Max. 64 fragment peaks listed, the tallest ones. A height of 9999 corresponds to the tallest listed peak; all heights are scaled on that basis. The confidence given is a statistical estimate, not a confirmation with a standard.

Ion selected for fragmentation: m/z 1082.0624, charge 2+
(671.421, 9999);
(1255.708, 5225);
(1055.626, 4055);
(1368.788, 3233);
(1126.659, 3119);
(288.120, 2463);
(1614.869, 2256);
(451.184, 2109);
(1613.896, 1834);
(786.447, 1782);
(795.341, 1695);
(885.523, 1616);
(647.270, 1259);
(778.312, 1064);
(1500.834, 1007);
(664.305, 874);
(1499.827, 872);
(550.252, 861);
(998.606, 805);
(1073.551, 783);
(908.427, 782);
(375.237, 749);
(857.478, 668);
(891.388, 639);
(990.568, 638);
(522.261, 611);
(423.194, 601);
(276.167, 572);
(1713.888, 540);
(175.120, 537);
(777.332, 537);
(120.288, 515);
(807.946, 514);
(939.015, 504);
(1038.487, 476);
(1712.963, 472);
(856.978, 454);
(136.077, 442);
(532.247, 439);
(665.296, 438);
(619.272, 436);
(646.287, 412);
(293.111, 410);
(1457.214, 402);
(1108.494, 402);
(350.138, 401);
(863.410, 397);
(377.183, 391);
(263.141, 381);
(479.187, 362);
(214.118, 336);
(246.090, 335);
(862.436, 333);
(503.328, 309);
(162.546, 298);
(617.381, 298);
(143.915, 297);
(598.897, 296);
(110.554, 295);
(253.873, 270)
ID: TGEYVNMIEAGIVDPAKVTR
Chance of being right: 99%
Modifications: none | Theoretical neutral mass: 2162.1042 Da | Mass error: +2.8 ppm | Intensity explained: 84% | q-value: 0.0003 | Termini: one end was not made by the enzyme | Residues whose order the peaks leave open: T1-E3, P15-A16
Peaks accounted for: {"imm(Y)": 136.077, "y1": 175.120, "VN internal": 214.118, "NM internal": 246.090, "YV internal": 263.141, "y2": 276.167, "b3": 288.120, "GEY internal": 350.138, "y3": 375.237, "YVN internal": 377.183, "b4": 451.184, "y4": 503.328, "a5": 522.261, "b5-H2O": 532.247, "b5": 550.252, "b6-H2O": 646.287, "b6-NH3": 647.270, "b6": 664.305, "y6": 671.421, "b7-H2O": 777.332, "b7-NH3": 778.312, "y7": 786.447, "b7": 795.341, "y16 2+": 856.978, "y16 2+ isotope": 857.478, "y8": 885.523, "b8-NH3": 891.388, "b8": 908.427, "y9": 998.606, "y10": 1055.626, "precursor-NH3 2+": 1073.551, "b10": 1108.494, "y11": 1126.659, "y12": 1255.708, "y13": 1368.788, "y14": 1499.827, "y14 isotope": 1500.834, "y15": 1613.896, "y16": 1712.963}

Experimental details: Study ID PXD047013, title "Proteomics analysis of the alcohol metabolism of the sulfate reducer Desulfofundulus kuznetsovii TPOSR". Species: Desulfofundulus sp. TPOSR. Conditions of this sample: strain: TPOSR (DSM 110707); genome: GCF_011393055.1; material: cells; treatment: lactate (20 mM) as electron donor; time: mid-exponential phase. Cleaved with trypsin. How were the spectra acquired? On Orbitrap Exploris 480, using HCD.